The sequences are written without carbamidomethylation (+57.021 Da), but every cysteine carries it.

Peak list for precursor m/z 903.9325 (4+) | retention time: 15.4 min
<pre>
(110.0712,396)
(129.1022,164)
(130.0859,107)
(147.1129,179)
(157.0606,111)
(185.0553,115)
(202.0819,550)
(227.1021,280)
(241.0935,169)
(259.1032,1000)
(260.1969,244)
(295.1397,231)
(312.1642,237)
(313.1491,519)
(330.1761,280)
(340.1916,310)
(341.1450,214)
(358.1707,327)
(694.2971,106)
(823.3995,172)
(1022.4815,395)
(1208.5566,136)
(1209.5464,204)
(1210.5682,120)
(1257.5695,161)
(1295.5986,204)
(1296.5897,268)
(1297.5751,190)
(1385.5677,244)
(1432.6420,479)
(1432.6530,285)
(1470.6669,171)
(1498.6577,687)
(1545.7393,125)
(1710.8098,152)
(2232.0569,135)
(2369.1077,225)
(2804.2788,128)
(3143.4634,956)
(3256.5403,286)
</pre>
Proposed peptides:
1. SNGVLPELFQCHGTADELVLHSWAEETNSMLK, 0.90
PTMs: only the fixed ones; Elemental formula: C157H242N42O52S2; Calculated monoisotopic mass: 3611.7025 Da; Observed mass: 3611.701 Da; Stretches of unproven order: S1-N2, L5-V19, A24-M30
Explained peaks:
259.1032 → b3+
202.0819 → b2+
110.0712 → imm(H)
1022.4815 → y9+
358.1707 → b4+
1432.6530 → y12+
330.1761 → a4+
260.1969 → y2+
341.1450 → b4-NH3+
1295.5986 → y11+
147.1129 → y1+
241.0935 → b3-H2O+
129.1022 → y1-H2O+
1208.5566 → y10+
1545.7393 → y13+
185.0553 → b2-NH3+
130.0859 → y1-NH3+

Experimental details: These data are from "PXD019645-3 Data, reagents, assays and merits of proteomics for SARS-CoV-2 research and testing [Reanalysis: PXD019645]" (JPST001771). Sample conditions: material: cells. Digestion of the proteins employed trypsin. The instrument was Orbitrap Fusion Lumos.